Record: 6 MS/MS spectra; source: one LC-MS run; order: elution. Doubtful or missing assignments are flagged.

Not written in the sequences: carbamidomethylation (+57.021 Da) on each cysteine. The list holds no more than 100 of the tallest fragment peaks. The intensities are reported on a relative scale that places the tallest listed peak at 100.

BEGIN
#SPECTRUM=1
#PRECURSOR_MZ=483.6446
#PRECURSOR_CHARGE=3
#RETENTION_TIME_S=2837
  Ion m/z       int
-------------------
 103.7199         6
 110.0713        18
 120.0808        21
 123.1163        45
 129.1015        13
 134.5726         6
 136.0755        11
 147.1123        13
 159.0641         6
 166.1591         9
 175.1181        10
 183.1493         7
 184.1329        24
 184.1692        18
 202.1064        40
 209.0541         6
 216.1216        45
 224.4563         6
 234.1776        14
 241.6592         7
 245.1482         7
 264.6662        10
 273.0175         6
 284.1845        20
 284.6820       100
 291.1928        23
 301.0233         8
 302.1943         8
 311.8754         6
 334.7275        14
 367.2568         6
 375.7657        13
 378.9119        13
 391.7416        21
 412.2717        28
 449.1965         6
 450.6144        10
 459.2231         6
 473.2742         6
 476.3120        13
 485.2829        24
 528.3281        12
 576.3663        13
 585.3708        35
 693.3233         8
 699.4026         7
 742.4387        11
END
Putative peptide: unassigned

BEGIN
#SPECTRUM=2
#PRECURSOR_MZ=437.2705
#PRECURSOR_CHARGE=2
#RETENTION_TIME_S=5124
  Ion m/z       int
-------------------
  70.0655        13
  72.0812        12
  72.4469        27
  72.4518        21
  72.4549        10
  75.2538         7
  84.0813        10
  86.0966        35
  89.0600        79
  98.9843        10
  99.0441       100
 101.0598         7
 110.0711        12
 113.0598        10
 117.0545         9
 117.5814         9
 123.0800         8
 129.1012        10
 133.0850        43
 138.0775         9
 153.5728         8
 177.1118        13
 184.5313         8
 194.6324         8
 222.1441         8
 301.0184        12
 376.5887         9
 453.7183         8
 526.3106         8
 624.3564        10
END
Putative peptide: no reliable match

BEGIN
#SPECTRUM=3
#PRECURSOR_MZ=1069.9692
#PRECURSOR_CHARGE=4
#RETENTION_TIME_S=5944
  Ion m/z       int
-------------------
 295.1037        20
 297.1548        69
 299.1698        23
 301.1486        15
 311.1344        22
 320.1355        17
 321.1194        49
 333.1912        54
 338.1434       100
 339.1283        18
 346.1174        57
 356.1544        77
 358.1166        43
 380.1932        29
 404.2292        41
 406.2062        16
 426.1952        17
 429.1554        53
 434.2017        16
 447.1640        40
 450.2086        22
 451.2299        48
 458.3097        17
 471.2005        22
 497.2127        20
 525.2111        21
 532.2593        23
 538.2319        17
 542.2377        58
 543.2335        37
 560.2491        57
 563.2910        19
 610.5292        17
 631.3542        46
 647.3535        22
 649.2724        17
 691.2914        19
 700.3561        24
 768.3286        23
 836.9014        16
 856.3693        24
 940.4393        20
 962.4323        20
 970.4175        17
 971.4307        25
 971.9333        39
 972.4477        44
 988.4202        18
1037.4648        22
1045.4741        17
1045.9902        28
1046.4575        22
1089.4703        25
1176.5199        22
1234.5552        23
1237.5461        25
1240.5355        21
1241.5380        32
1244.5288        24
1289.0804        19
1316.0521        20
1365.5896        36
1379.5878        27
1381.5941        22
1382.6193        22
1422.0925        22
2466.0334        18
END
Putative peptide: no peptide assigned

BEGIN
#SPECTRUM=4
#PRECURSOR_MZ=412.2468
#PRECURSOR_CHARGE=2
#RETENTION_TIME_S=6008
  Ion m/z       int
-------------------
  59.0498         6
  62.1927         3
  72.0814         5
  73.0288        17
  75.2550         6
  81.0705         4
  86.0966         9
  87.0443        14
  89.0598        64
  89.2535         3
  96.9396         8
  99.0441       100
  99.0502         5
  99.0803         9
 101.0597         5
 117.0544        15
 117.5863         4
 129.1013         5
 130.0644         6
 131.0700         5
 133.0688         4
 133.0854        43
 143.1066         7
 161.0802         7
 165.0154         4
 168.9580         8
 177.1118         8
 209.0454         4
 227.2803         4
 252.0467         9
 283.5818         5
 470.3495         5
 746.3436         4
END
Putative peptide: KVVHGRQ
Conf.: 35%
Interpreted peaks: 72.0814 (immonium V)

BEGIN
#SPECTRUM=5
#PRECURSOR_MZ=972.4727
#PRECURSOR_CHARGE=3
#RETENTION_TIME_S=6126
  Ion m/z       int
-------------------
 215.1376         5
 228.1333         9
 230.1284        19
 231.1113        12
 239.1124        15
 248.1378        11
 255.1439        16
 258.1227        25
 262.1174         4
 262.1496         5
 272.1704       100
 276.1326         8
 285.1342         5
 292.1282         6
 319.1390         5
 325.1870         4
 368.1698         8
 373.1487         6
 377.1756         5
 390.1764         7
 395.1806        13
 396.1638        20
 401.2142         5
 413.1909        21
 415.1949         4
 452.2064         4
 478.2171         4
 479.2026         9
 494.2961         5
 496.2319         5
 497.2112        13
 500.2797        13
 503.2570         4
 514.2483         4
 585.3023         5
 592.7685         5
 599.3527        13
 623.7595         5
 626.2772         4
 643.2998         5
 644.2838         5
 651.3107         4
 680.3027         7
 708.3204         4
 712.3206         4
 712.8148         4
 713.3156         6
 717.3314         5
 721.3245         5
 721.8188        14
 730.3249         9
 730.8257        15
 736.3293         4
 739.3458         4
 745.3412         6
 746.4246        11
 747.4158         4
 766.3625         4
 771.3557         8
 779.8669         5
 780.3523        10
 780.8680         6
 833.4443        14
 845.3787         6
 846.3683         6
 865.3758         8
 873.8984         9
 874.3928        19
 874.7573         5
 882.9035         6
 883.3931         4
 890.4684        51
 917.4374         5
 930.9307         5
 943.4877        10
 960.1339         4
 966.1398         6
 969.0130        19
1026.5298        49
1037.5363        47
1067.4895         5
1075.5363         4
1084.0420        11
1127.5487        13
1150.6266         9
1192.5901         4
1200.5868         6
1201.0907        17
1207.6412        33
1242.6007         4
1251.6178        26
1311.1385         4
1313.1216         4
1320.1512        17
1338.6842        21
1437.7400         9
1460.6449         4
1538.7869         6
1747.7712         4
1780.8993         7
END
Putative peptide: unidentified

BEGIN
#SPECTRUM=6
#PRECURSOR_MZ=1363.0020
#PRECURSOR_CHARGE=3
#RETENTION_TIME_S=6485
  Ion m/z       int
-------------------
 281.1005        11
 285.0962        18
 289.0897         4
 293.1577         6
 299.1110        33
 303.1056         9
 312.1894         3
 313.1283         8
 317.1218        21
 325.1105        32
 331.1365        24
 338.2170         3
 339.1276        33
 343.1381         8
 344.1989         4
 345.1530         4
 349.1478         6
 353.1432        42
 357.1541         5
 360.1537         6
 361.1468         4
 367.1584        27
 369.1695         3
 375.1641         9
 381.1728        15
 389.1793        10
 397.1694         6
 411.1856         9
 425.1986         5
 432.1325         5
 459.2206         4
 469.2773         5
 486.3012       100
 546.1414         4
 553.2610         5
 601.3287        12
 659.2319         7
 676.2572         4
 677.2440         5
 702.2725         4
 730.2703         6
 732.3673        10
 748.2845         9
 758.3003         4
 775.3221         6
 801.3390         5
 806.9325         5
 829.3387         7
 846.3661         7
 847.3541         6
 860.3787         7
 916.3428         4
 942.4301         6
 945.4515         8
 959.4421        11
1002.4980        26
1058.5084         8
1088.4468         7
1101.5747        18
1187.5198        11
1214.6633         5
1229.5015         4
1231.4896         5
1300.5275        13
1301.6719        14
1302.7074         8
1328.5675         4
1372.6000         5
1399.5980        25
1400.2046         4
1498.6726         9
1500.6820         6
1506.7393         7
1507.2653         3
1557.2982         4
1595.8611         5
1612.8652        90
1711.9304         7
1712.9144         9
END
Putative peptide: unassigned

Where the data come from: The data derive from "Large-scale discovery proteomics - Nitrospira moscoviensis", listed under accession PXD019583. organism=Nitrospira moscoviensis. Digested with trypsin. The instrument used was Q Exactive.